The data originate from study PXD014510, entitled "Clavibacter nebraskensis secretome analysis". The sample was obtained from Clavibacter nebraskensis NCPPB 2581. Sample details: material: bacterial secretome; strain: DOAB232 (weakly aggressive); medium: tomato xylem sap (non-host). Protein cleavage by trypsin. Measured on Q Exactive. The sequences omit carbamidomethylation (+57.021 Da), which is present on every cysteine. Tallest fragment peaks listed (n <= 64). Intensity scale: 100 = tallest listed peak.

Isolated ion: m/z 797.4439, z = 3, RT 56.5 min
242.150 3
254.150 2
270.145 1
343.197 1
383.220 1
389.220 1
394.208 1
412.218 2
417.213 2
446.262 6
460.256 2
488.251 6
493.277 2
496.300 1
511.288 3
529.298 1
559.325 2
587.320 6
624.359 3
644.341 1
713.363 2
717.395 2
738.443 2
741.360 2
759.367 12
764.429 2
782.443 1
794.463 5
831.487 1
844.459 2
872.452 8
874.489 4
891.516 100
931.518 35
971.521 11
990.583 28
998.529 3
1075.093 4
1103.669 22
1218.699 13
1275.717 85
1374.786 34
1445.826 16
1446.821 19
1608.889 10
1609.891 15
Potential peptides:
  LQTSVPGVYAVGDIVPGLQLAHR	0.99
Chemical formula: C108H176N30O31 | Cleavages seen: 14 of 22 | Protein: Dihydrolipoyl dehydrogenase (lpdB, A0AAI8ZII5) | Residues: 290-312
Fragment annotation: 496.30 y_4, 624.36 y_5, 794.46 y_7, 891.52 y_8, 446.26 y_8^2, 990.58 y_9, 1103.67 y_10, 1218.70 y_11, 1275.72 y_12, 1374.79 y_13, 1445.83 y_14, 1608.89 y_15, 931.52 y_18^2, 1075.09 y_21^2, 242.15 b_2, 343.20 b_3, 529.30 b_5, 782.44 b_8, 389.22 y_7-17^2, 874.49 y_8-17, 412.22 b_4-18, 511.29 b_5-18, 764.43 b_8-18, 998.53 b_10-18, 254.15 internal VPG, 417.21 internal PGVY, 488.25 internal PGVYA, 587.32 internal PGVYAV, 1446.82 y_14 M+1, 1609.89 y_15 M+1